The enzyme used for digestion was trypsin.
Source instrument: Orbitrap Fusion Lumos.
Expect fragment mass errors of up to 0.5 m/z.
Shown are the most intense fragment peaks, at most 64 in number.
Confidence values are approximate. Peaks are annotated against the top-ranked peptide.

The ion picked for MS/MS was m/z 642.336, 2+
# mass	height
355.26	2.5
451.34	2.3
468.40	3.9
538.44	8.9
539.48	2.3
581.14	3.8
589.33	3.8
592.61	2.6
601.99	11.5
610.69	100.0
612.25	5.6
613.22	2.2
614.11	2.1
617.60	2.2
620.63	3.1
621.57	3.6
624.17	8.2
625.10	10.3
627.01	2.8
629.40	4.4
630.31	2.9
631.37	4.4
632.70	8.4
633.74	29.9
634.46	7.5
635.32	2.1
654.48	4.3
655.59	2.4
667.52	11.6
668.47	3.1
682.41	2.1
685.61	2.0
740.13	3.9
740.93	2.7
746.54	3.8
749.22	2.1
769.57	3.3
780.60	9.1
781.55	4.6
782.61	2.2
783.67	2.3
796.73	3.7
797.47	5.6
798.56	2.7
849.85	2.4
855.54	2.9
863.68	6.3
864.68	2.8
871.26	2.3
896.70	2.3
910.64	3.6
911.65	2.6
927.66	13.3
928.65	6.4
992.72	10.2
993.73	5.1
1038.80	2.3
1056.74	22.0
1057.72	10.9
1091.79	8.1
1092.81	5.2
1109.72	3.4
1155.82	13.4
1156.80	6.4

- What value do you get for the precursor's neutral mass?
  That works out to 1282.657 Da: (m/z − 1.00728) × 2.

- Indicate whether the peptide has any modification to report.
  Yes, it is modified: oxidation on M4.

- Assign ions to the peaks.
  451.34 y3, 538.44 y4, 539.48 y4 isotope, 617.60 b5, 633.74 parent-H2O++, 667.52 y5, 668.47 y5 isotope, 746.54 b6, 780.60 y6, 781.55 y6 isotope, 910.64 y7-NH3, 911.65 y7-NH3 isotope, 927.66 y7, 928.65 y7 isotope, 1056.74 y8, 1057.72 y8 isotope, 1091.79 b9-H2O, 1109.72 b9, 1155.82 y9, 1156.80 y9 isotope

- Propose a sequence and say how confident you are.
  {"KVEM[Oxidation]IESYLR": "99%"}